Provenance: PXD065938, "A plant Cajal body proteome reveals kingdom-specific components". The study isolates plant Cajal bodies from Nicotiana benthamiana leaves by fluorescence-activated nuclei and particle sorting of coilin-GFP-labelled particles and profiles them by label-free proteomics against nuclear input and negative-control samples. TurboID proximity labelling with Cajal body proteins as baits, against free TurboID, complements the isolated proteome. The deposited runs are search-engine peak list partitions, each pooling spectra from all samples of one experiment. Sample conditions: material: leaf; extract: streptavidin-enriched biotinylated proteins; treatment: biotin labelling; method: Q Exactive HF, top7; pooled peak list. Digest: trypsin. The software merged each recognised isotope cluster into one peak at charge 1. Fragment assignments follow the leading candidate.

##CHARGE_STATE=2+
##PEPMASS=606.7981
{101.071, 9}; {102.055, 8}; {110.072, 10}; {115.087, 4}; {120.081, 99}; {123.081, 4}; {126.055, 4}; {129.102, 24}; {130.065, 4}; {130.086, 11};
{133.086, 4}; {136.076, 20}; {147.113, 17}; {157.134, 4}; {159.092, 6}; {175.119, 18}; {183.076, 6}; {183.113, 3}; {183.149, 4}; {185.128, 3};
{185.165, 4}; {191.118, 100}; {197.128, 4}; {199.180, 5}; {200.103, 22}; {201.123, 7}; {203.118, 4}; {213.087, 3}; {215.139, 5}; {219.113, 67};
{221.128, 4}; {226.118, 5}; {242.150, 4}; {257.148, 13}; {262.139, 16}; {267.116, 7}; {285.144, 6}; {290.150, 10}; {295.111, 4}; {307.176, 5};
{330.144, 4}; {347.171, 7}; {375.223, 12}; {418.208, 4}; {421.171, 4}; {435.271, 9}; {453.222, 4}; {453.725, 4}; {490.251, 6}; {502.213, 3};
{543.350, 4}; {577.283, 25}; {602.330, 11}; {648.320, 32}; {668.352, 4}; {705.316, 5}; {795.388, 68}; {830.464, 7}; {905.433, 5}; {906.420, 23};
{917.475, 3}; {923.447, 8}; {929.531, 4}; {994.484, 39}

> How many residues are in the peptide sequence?
Residues: 11.

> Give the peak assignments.
- y1 +K, 147.11
- y2 +D, 262.14
- y3 +L, 375.22
- y4 +D, 490.25
- y5 +S, 577.28
- y6 +A, 648.32
- y7 +F, 795.39
- y8 +Q, 923.45
- y9 +A, 994.48
- b2 +AF, 219.11
- b3 +A, 290.15
- b4 +Q, 418.21
- y1-H2O, 129.10
- y1-NH3, 130.09
- y8-H2O, 905.43
- y8-NH3, 906.42
- y8-H2O^2, 453.22
- a2, 191.12
- internal-AQ, 200.10
- internal-FAQ, 347.17
- internal-FASD, 421.17
- imm Q, 101.07
- imm F, 120.08
- y8-H2O^2 13C, 453.73

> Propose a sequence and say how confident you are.
AFAQFASDLDK (prob. 0.99)

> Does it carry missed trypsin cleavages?
None were missed.

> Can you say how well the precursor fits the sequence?
Using the theoretical m/z of 606.7984, one obtains an error of -0.5 ppm.

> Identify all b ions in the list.
b2, b3 and b4.

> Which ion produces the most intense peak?
m/z 191.118 is due to a2, that is, the first 2 residues (AF), charge 1+, minus CO.